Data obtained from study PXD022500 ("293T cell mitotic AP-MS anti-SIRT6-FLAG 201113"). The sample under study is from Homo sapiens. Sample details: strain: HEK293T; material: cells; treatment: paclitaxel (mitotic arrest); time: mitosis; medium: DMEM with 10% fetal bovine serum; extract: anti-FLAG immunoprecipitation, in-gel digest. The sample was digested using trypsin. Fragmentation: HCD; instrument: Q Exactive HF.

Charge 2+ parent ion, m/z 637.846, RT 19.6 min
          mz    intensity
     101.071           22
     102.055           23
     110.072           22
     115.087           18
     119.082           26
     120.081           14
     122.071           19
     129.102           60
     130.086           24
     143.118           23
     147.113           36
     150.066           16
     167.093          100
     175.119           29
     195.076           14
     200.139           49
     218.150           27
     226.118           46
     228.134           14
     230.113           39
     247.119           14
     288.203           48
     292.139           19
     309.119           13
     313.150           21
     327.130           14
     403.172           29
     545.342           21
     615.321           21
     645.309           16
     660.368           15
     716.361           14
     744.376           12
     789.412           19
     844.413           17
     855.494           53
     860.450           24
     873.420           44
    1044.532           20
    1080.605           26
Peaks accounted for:
mz,ion
147.11,y1 +K
218.15,y2 +A
855.49,y9
1080.61,y11 +PQ
292.14,b2 +[Carbamidomethyl]-HP
645.31,b6
744.38,b7 +V
873.42,b8 +E
129.10,y1-18
130.09,y1-17
200.14,y2-18
403.17,b3-17
167.09,a1
226.12,internal-PGA
228.13,internal-GAV
101.07,imm Q
102.06,imm E
110.07,imm H
Best match: [Carbamidomethyl]-HPQPGAVELAAK
Posterior probability: 0.55
Alternative assignments: H[Carbamidomethyl]PQPGAVELAAK, probability 0.35
Positional isomers that this scan does not fully resolve.
Protein match: Multifunctional protein CAD (CAD, P27708) | Protein's organism: Homo sapiens | Precursor neutral mass: 1273.677 Da